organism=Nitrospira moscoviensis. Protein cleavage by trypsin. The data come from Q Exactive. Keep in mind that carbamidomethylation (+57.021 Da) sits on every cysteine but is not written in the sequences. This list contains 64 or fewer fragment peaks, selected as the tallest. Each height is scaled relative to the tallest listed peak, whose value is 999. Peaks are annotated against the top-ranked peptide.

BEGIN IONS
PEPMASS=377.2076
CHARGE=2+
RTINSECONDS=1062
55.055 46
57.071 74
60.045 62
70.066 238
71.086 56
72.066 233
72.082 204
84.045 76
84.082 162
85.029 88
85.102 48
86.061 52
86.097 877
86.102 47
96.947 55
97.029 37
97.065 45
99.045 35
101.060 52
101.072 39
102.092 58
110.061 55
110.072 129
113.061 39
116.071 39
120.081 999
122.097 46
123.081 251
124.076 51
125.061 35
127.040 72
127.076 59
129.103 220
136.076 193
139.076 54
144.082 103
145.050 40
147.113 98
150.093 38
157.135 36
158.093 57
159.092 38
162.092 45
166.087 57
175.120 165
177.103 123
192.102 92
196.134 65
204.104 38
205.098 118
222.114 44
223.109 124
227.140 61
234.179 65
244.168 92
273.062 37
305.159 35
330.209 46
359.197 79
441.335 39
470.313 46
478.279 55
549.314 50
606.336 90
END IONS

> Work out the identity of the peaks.
175.12 (y1) | 478.28 (y4) | 549.31 (y5) | 606.34 (y6) | 205.10 (b2) | 158.09 (y1-17) | 305.16 (y2-17) | 177.10 (a2) | 72.08 (imm(V)) | 120.08 (imm(F))

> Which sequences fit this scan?
FGAGVFR [0.95]